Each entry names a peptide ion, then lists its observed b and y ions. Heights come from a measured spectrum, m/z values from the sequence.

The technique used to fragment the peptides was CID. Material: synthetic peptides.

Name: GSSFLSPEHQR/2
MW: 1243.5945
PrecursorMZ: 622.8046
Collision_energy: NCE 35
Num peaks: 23
175.119 1 y1
232.093 1 b3
303.178 7 y2
377.186 5 y6++
379.161 4 b4
433.728 6 y7++
440.236 9 y3
492.245 8 b5
507.262 25 y8++
550.778 24 y9++
569.279 8 y4
579.277 10 b6
594.294 7 y10++
666.332 81 y5
676.330 1 b7
753.364 100 y6
805.373 2 b8
866.448 28 y7
942.432 9 b9
1013.516 4 y8
1070.490 4 b10
1100.548 1 y9
1187.580 1 y10

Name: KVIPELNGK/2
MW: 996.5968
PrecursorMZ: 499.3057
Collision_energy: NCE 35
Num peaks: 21
147.113 1 y1
204.134 2 y2
216.134 1 y4++
228.171 7 b2
284.179 1 b5++
318.177 3 y3
329.182 3 y6++
341.255 32 b3
385.724 3 y7++
426.253 2 b8++
431.261 6 y4
435.258 3 y8++
438.307 2 b4
560.304 2 y5
567.350 4 b5
657.357 100 y6
680.434 2 b6
770.441 50 y7
794.477 1 b7
851.499 3 b8
869.509 43 y8

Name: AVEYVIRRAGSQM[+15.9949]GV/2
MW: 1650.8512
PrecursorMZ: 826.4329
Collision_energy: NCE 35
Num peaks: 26
300.155 3 b3
322.143 2 y3
411.200 1 y8++
416.240 1 b7++
450.202 4 y4
463.219 5 b4
489.251 1 y9++
494.290 5 b8++
537.234 2 y5
558.320 4 b10++
562.287 12 b5
594.255 11 y6
595.327 10 y11++
601.836 8 b11++
665.292 19 y7
665.865 19 b12++
675.371 10 b6
676.859 100 y12++
739.383 12 b13++
767.893 22 b14++
831.472 5 b7
987.573 10 b8
1058.611 1 b9
1090.579 1 y10
1202.664 1 b11
1330.723 3 b12

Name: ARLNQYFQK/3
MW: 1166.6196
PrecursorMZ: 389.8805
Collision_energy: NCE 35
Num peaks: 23
138.089 1 y2++
147.113 10 y1
171.118 1 b3++
211.624 6 y3++
228.140 11 b4++
228.146 11 b2
275.171 13 y2
292.169 74 b5++
293.155 13 y4++
341.230 2 b3
373.701 69 b6++
414.206 1 y6++
422.240 100 y3
447.235 7 b7++
455.272 12 b4
470.748 3 y7++
511.264 18 b8++
548.799 1 y8++
583.331 17 b5
585.303 58 y4
713.362 1 y5
746.394 3 b6
893.463 1 b7

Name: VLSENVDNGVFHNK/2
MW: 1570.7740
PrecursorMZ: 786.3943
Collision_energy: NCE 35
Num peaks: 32
261.156 14 y2
300.192 4 b3
398.215 20 y3
408.212 1 y7++
429.234 6 b4
465.725 3 y8++
515.259 3 y9++
543.277 12 b5
545.283 52 y4
572.281 5 y10++
636.802 10 y11++
642.346 20 b6
644.352 7 y5
656.320 3 b12++
680.318 100 y12++
701.373 29 y6
713.341 7 b13++
736.860 22 y13++
757.373 45 b7
815.416 85 y7
871.416 5 b8
928.437 3 b9
930.443 77 y8
1027.505 13 b10
1029.511 26 y9
1143.554 30 y10
1174.574 6 b11
1272.597 5 y11
1311.633 20 b12
1359.629 24 y12
1425.676 5 b13
1472.713 1 y13

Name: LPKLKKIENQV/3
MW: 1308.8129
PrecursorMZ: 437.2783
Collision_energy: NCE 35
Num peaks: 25
170.123 1 b3++
211.144 6 b2
246.145 1 y2
290.713 2 b5++
339.239 2 b3
360.188 5 y3
365.708 3 y6++
411.302 10 b7++
429.756 1 y7++
452.323 2 b4
475.823 16 b8++
486.298 2 y8++
489.230 1 y4
532.845 25 b9++
550.345 22 y9++
580.418 3 b5
596.874 100 b10++
598.872 50 y10++
602.314 1 y5
708.513 1 b6
730.409 1 y6
821.597 1 b7
950.640 1 b8
971.588 1 y8
1064.683 1 b9